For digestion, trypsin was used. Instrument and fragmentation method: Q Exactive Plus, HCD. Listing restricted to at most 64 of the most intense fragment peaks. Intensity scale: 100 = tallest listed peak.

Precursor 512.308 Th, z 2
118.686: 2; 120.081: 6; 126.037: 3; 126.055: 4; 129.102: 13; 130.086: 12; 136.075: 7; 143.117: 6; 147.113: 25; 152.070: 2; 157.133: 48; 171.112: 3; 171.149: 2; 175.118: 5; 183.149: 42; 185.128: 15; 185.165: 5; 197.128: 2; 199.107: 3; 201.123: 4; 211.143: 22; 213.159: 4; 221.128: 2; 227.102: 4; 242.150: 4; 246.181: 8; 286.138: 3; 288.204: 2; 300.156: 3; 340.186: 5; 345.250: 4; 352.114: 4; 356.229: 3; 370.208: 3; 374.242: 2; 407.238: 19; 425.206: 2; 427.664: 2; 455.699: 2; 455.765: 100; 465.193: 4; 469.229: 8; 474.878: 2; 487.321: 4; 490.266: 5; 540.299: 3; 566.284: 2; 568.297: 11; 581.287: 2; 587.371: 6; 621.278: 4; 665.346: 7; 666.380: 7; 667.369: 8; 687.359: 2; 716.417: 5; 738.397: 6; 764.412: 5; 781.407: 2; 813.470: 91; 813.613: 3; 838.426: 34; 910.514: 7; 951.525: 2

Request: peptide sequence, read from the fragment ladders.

Precursor record: m/z 512.308 | charge 2+ | neutral mass 1022.601 Da.

y fragments, read from the C-terminus, starting with one water and one proton (19.018):
y1 147.113: +128.095 = K
y2 246.181: +99.068 = V
y3 345.250: +99.069 = V
y5 587.371: +242.121 = a gap that fits E + L/I, or K + N, or N + Q (order open)
y6 716.417: +129.046 = E
y7 813.470: +97.053 = P
y8 910.514: +97.044 = P
MH+ exceeds the last y ion by 113.09, corresponding to L/I

From these steps alone: LPPE[242.121 Da]VVK. I and L are not distinguished.

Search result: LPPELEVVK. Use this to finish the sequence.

Gap 242.121 -> LE (242.127)
The whole peptide comes to 1022.601 Da, against 1022.601 measured.

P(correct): 99%
Fragment annotation: {"129.10": "y1-H2O", "130.09": "y1-NH3", "147.11": "y1", "183.15": "a2", "199.11": "PE-CO internal", "211.14": "b2", "227.10": "PE internal", "246.18": "y2", "340.19": "PEL internal", "345.25": "y3", "407.24": "y7^2", "455.77": "y8^2", "469.23": "PELE internal", "566.28": "PPELE internal", "568.30": "PELEV internal", "587.37": "y5", "665.35": "PPELEV internal", "667.37": "PELEVV internal", "716.42": "y6", "813.47": "y7", "910.51": "y8"}